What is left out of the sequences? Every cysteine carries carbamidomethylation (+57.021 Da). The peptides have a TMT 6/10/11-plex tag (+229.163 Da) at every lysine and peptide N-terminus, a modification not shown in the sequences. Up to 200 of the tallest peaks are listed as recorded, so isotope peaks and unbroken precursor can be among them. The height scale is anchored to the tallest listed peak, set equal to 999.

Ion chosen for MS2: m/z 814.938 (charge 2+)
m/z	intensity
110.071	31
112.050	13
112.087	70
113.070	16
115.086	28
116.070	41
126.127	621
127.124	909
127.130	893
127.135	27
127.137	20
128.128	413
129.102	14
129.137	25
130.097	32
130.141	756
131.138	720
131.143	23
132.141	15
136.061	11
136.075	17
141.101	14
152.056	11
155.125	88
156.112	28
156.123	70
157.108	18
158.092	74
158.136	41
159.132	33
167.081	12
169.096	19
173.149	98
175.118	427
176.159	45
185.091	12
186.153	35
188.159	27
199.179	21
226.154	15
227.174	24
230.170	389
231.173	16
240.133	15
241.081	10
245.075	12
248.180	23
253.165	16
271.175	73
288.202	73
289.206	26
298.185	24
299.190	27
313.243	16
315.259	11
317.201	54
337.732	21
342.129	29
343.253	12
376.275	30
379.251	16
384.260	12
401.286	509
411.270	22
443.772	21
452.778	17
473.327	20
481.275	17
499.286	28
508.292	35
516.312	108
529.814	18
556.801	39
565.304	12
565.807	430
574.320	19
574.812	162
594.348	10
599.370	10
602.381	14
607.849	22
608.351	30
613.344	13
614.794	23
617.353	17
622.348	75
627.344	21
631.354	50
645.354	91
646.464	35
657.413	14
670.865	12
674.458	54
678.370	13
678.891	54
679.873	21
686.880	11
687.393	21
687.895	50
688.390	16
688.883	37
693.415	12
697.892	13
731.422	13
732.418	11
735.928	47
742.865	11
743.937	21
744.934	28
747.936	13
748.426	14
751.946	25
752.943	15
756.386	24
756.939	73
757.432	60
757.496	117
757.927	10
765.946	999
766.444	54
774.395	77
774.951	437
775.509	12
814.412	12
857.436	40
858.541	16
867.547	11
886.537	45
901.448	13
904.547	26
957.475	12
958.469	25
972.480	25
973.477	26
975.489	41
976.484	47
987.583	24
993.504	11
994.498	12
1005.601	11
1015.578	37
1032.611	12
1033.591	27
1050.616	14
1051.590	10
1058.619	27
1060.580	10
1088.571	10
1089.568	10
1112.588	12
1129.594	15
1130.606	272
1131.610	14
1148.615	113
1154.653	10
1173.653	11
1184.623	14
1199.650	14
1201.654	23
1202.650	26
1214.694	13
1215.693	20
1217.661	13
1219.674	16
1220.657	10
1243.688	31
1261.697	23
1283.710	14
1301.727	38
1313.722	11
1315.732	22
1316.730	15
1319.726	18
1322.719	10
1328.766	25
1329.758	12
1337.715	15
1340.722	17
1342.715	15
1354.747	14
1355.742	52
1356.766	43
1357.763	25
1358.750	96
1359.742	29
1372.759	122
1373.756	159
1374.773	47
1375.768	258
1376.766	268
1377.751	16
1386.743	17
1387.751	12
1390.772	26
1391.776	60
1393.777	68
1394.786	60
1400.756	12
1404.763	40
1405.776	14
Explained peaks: 175.118 -> y1 | 288.202 -> y2 | 401.286 -> y3 | 516.312 -> y4 | 645.354 -> y5 | 774.395 -> y6 | 317.201 -> b1 | 674.458 -> b2 | 614.794 -> b6^2+ | 157.108 -> y1-18 | 158.092 -> y1-17 | 271.175 -> y2-17 | 384.260 -> y3-17 | 499.286 -> y4-17 | 627.344 -> y5-18 | 756.386 -> y6-18 | 857.436 -> y7-98 | 1214.694 -> y8-98 | 607.849 -> y8-98^2+ | 757.496 -> b3-98 | 886.537 -> b4-98 | 443.772 -> b4-98^2+ | 1015.578 -> b5-98 | 508.292 -> b5-98^2+ | 1130.606 -> b6-98 | 565.807 -> b6-98^2+ | 1243.688 -> b7-98 | 622.348 -> b7-98^2+ | 1356.766 -> b8-98 | 678.891 -> b8-98^2+ | 646.464 -> a2 | 765.946 -> p-98^2+ | 199.179 -> IL-28 internal | 227.174 -> IL internal | 245.075 -> ED internal | 112.087 -> imm. R-17 | 230.170 -> tag ion | 126.127 -> reporter | 127.124 -> reporter | 127.130 -> reporter | 127.135 -> reporter | 127.137 -> reporter | 128.128 -> reporter | 129.137 -> reporter | 130.141 -> reporter | 131.138 -> reporter | 131.143 -> reporter | 132.141 -> reporter isotope | 231.173 -> tag ion isotope | 289.206 -> y2 isotope | 608.351 -> y8-98^2+ isotope | 766.444 -> p-98^2+ isotope | 1131.610 -> b6-98 isotope | 1357.763 -> b8-98 isotope
Proposed sequence: SKT(ph)EEDILR
Confidence in the match: secure, 99%
Modifications: phosphorylation on T3
Molecular formula: C61[13C]8H120N15[15N]2O25P
Calculated monoisotopic mass: 1627.8588 Da
Explained intensity: 65%
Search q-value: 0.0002
Order not fixed by the main ion series: none

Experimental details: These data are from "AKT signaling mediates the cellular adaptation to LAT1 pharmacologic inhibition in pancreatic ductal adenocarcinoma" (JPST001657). The sample originates from Homo sapiens. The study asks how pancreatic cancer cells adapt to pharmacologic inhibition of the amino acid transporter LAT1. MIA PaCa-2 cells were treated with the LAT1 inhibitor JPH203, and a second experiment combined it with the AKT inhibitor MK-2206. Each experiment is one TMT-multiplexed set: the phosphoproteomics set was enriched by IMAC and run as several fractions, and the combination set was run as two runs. Digest: trypsin. Mass spectrometer used: Q Exactive.